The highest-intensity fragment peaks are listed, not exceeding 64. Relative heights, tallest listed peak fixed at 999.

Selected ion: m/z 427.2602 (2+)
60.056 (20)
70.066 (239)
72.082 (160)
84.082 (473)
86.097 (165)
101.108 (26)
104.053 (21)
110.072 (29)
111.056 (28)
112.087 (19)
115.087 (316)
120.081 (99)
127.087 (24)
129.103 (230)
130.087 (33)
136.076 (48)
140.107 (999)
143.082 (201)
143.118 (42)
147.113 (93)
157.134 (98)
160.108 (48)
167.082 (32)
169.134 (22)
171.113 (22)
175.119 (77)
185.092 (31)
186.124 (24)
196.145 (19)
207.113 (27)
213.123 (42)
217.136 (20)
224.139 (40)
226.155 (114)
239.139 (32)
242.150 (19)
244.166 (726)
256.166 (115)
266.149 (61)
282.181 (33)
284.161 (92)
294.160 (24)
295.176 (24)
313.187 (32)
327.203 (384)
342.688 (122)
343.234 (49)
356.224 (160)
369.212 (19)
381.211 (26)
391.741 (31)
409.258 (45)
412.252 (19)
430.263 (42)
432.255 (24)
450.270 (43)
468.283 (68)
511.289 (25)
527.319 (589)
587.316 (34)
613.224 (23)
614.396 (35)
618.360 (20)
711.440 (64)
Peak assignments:
y1 147.113
y2 244.166
y3 343.234
y4 430.263
y5 527.319
y6 711.440
y6^2 356.224
y7^2 391.741
b2 143.082
b3 327.203
b5 511.289
y1-H2O 129.103
y1-NH3 130.087
y2-H2O 226.155
y4-H2O 412.252
a2 115.087
int PS-H2O 167.082
int PS 185.092
int AK(prop) 256.166
int PSV-H2O 266.149
int K(prop)P 282.181
int PSV 284.161
int K(prop)PS 369.212
int PSVP 381.211
int K(prop)PSV 468.283
immonium P 70.066
immonium V 72.082
immonium K-NH3 84.082
immonium K 101.108
Leading candidate: AAK(prop)PSVPK
Confidence in the match: strong
Modified residues: propionylation on K3
Formula: C39H68N10O11
Theoretical neutral mass: 852.5069 Da
Intensity explained: 65%
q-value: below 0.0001
Protein match: Histone H1.10 (H1-10, Q92522)
Position in protein: 200-207
Protein's organism: Homo sapiens

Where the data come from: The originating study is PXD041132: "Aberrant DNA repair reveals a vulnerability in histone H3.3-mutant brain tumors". Organism: Homo sapiens. Digestion: trypsin. The mass spectrometer used was Q Exactive HF, with HCD as the fragmentation method.